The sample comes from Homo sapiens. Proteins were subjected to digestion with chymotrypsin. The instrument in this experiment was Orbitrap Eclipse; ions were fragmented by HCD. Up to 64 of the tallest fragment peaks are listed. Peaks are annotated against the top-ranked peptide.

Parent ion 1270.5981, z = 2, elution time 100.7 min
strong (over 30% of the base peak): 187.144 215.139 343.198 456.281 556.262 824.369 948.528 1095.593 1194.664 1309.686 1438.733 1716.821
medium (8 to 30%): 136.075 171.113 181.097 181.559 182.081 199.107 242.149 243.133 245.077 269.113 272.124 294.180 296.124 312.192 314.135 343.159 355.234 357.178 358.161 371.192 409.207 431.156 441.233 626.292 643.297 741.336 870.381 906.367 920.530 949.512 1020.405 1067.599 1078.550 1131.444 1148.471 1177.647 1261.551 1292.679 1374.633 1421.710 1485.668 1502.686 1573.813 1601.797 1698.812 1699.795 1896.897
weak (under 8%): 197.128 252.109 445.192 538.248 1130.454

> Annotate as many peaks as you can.
b14 = 1716.821, b3 = 343.198, b9 = 1095.593, PTIED internal = 556.262, a2 = 187.144, b10 = 1194.664, b12 = 1438.733, b4 = 456.281, b11 = 1309.686, y7 = 824.369, b8 = 948.528, b2 = 215.139, PT-H2O internal = 181.097, b13 = 1601.797, PT internal = 199.107, DPT-H2O internal = 296.124, b14-NH3 = 1699.795, y2 = 269.113, PTIE internal = 441.233, y1 = 182.081, DPT internal = 314.135, IQ internal = 242.149, DE internal = 245.077, PT-CO internal = 171.113, PTI-H2O internal = 294.180, immonium Y = 136.075, a9 = 1067.599, IE internal = 243.133, a8 = 920.530, IED internal = 358.161, PTI internal = 312.192, PTIEDS internal = 643.297, b14-H2O = 1698.812, IQL internal = 355.234, b16-H2O = 1896.897, b10-NH3 = 1177.647, b12-NH3 = 1421.710, NH internal = 252.109, IEDS internal = 445.192, b2-H2O = 197.128

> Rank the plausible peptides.
TIQLIQNHFVDEYDPTIEDSY
Probability: 99%
Lower-ranked matches: none close

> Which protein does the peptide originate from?
GTPase HRas (HRAS, P01112), residues 20 to 40; it is shared, with other genes numbering 2.

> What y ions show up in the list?
y1, y2 and y7.

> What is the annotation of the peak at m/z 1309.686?
It is b11 at m/z 1309.686: the first 11 residues (TIQLIQNHFVD), charge 1+.

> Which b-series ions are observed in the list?
b2, b3, b4, b8, b9, b10, b11, b12, b13 and b14.